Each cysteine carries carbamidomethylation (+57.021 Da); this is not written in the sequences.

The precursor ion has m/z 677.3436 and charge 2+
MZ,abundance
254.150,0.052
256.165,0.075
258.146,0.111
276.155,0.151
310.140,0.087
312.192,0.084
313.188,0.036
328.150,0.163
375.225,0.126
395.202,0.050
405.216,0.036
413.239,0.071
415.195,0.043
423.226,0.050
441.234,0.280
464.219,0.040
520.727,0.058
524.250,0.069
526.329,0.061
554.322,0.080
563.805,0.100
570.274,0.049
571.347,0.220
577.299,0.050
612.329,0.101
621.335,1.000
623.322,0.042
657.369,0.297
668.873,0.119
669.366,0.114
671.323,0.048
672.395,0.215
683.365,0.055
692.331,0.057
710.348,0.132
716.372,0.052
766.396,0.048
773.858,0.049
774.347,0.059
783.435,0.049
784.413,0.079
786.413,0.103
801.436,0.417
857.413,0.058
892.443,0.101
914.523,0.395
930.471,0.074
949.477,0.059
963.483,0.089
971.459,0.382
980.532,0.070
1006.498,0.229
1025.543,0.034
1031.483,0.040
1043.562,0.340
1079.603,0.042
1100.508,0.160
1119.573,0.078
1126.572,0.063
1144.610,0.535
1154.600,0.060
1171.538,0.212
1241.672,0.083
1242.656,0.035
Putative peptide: YALGYEPLSANR
Confidence in the match: highly likely
Precursor error: +0.1 ppm; Explained intensity: 10%; From protein: Radical SAM domain protein (MXAN_4600, Q1D3K5); Protein positions: 444-455; Organism: Myxococcus xanthus; Measured neutral mass: 1352.673 Da
Identified fragments: 405.216 -> b4 | 657.369 -> y6 | 786.413 -> y7 | 949.477 -> y8 | 1006.498 -> y9 | 1119.573 -> y10
Probable second peptide in the scan: LPTEIETPVVEK/2 at m/z 677.88, with 276.155 -> y2 | 312.192 -> b3 | 375.225 -> y3 | 441.234 -> b4 | 554.322 -> b5 | 571.347 -> y5 | 672.395 -> y6 | 683.365 -> b6 | 784.413 -> b7 | 801.436 -> y7 | 914.523 -> y8 | 980.532 -> b9 | 1043.562 -> y9 | 1079.603 -> b10 | 1144.610 -> y10 | 1241.672 -> y11

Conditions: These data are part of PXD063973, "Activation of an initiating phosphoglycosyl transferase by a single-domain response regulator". The sample was obtained from Myxococcus xanthus DK 1622. The sample: strain: DK1622 background; material: cells. Proteolytic enzyme: trypsin. Spectra were acquired by HCD fragmentation; the instrument was Orbitrap Exploris 480.